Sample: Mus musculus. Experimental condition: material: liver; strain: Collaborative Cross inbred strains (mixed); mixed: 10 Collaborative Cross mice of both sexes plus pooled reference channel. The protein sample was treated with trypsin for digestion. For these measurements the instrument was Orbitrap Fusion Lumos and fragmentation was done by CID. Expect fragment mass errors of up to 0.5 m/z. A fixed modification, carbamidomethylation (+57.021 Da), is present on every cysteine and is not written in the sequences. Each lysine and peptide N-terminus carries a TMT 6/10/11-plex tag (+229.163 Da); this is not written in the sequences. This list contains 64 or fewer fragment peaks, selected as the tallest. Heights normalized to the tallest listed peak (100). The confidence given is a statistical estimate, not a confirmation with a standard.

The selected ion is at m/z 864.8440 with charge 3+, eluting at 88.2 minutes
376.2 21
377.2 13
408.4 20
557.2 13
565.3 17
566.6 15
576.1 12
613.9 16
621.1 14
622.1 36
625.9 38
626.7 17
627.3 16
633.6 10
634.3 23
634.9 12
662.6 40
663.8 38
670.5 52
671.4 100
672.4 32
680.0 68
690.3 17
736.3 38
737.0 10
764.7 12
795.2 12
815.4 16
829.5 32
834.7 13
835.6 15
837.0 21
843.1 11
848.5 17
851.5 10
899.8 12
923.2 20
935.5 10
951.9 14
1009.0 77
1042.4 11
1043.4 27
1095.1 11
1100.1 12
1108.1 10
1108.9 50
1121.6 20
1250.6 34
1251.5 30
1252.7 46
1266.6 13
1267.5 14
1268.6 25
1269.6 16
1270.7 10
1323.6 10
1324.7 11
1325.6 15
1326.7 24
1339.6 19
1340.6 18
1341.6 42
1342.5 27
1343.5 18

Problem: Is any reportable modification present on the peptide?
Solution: No reportable modification.

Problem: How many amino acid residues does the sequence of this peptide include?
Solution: 18 residues long.

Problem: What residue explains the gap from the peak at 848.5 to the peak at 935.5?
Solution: The observed gap, 87.0, agrees with the residue mass of serine (S), 87.0.

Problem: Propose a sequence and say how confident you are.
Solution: KIDIPSVFIGESSANSLK
P(correct): 0.99

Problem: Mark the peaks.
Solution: 1009.0: b15++, 680.0: b8++, 1108.9: b17++, 736.3: b9++, 829.5: b11++, 376.2: y1, 1121.6: y9, 408.4: b3++, 690.3: y4, 848.5: y6, 815.4: b3, 557.2: b6++, 1100.1: b17-H2O++, 935.5: y7